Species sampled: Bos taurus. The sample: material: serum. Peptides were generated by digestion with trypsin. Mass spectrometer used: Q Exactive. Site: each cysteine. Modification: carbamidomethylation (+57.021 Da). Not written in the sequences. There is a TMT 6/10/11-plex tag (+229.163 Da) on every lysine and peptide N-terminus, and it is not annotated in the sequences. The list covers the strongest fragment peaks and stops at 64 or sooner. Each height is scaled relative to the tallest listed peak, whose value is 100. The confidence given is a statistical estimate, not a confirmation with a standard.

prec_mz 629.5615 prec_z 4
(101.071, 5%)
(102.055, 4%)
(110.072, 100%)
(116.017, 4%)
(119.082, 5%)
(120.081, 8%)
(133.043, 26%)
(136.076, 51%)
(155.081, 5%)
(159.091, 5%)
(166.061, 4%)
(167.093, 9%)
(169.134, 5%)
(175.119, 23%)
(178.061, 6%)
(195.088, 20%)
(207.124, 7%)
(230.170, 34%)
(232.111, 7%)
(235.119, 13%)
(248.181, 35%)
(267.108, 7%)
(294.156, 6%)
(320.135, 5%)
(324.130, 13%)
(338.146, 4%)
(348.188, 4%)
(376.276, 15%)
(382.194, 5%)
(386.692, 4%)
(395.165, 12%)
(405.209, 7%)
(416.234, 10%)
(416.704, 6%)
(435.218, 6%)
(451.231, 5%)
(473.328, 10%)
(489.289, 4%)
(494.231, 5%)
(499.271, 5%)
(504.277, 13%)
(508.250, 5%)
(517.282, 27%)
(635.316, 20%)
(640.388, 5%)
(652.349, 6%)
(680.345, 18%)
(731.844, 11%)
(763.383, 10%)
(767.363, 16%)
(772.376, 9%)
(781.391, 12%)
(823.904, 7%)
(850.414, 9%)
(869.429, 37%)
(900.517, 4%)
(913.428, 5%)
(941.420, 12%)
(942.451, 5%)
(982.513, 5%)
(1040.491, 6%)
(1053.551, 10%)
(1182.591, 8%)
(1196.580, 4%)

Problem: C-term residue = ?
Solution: Arginine [R].

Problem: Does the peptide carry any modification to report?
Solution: The answer is no.

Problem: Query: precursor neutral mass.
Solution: It comes to 2514.217 Da, via (m/z − 1.00728) × 4.

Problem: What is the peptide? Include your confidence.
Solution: GETYTCVVGHEALPHMVTER - very strong

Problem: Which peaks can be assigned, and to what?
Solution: 175.12 y1, 405.21 y3, 504.28 y4, 635.32 y5, 772.38 y6, 386.69 y6^2+, 869.43 y7, 435.22 y7^2+, 982.51 y8, 1053.55 y9, 1182.59 y10, 416.23 b2, 517.28 b3, 680.35 b4, 781.39 b5, 941.42 b6, 1040.49 b7, 1196.58 b9, 731.84 b11^2+, 767.36 b12^2+, 823.90 b13^2+, 499.27 b3-18, 763.38 b5-18, 489.29 a3, 652.35 a4, 913.43 a6, 167.09 int GH-28, 195.09 int GH, 207.12 int PH-28, 235.12 int PH, 267.11 int HE, 294.16 int VGH, 320.14 int HEA-18, 324.13 int GHE, 338.15 int HEA, 395.17 int GHEA, 451.23 int HEAL, 102.06 E immonium, 110.07 H immonium, 133.04 C(cam) immonium, 136.08 Y immonium, 230.17 intact tag

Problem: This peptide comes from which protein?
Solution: Ig-like domain-containing protein (G5E5T5), residues 463 to 482 (other genes whose proteins hold it: 3).

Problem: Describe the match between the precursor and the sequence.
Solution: Theoretical m/z = 629.5622, thus error = -1.2 ppm.

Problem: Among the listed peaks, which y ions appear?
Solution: y1, y3, y4, y5, y6, y7, y8, y9 and y10.